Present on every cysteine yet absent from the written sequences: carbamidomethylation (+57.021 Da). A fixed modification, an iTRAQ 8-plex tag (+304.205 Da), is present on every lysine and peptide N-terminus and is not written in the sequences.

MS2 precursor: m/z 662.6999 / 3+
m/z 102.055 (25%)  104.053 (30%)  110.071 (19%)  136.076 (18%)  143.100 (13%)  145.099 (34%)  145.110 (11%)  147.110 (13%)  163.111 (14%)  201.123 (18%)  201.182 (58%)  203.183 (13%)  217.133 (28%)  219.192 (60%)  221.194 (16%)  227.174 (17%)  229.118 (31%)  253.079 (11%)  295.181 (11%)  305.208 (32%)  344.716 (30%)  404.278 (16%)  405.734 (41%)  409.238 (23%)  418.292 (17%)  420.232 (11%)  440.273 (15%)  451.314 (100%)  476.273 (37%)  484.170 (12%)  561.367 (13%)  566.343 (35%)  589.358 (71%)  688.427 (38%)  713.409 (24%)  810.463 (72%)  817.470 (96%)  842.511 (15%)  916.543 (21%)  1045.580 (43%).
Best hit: GNIVEVEMPFDK, very strong, 99%
Molecular formula: C75[13C]14H144N20[15N]2O26S | Theoretical neutral mass: 1985.0753 Da | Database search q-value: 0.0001 | Protein match: RNA recognition motif (RRM) (C7M84_003220, A0A3R7T1U5) | Protein positions: 160-171 | Precursor neutral mass: 1985.078 Da | Order taken from the database: G1-N2
Peaks accounted for:
ion	m/z
immonium E	102.06
immonium M	104.05
int(VE-CO)	201.12
int(VE)	229.12
y(4)++	405.73
y(1)	451.31
b(2)	476.27
a(3)	561.37
y(2)	566.34
b(3)	589.36
b(4)	688.43
y(3)	713.41
y(4)	810.46
b(5)	817.47
b(6)	916.54
b(7)	1045.58

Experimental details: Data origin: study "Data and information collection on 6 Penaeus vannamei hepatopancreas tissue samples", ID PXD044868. Source organism: Penaeus vannamei. Conditions of this sample: material: hepatopancreas; treatment: white spot syndrome virus infection; time: 12 h post infection. Digested with trypsin. Data were collected on Q Exactive HF.